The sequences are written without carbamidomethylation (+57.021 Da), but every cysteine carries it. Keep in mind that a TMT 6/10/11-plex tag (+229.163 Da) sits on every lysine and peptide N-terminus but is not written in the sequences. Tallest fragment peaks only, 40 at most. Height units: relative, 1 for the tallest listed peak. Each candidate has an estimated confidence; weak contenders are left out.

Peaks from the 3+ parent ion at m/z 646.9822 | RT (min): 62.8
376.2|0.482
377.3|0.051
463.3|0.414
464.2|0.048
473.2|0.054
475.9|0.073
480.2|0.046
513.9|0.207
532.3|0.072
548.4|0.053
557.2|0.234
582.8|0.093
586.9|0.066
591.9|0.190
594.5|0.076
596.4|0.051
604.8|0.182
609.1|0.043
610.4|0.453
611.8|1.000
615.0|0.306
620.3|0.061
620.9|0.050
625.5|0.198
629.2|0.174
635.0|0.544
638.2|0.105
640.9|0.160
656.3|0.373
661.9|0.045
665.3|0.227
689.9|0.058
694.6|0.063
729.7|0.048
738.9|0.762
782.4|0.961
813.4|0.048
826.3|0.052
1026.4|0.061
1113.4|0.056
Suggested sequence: SYSDGSEASSEFSK (prob. 0.99)
Formula: C77[13C]8H129N17[15N]2O32; Mass error: -0.6 ppm; Matched intensity: 60%; Backbone bonds with an ion: 6 of 13
Fragment assignments:
376.2|0.482 y1
377.3|0.051 y1 M+1
463.3|0.414 y2
464.2|0.048 y2 M+1
473.2|0.054 ?
475.9|0.073 ?
480.2|0.046 b2
513.9|0.207 b8(2+)
532.3|0.072 ?
548.4|0.053 ?
557.2|0.234 y8(2+) or b9(2+)
582.8|0.093 ?
586.9|0.066 ?
591.9|0.190 b10-H2O(2+) or y9-H2O(2+)
594.5|0.076 ?
596.4|0.051 ?
604.8|0.182 ?
609.1|0.043 ?
610.4|0.453 y3
611.8|1.000 ?
615.0|0.306 ?
620.3|0.061 y10-H2O(2+)
620.9|0.050 ?
625.5|0.198 ?
629.2|0.174 y10(2+)
635.0|0.544 ?
638.2|0.105 ?
640.9|0.160 prec-H2O(3+)
656.3|0.373 b11-H2O(2+)
661.9|0.045 ?
665.3|0.227 b11(2+)
689.9|0.058 ?
694.6|0.063 ?
729.7|0.048 ?
738.9|0.762 b12(2+)
782.4|0.961 b13(2+)
813.4|0.048 ?
826.3|0.052 ?
1026.4|0.061 b8
1113.4|0.056 ?

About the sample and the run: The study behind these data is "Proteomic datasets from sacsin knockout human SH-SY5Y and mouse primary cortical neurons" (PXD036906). The sample was taken from Mus musculus. The proteins were cleaved with trypsin. Ions fragmented via CID. Fragment masses are of low resolution, good to about 0.5 m/z.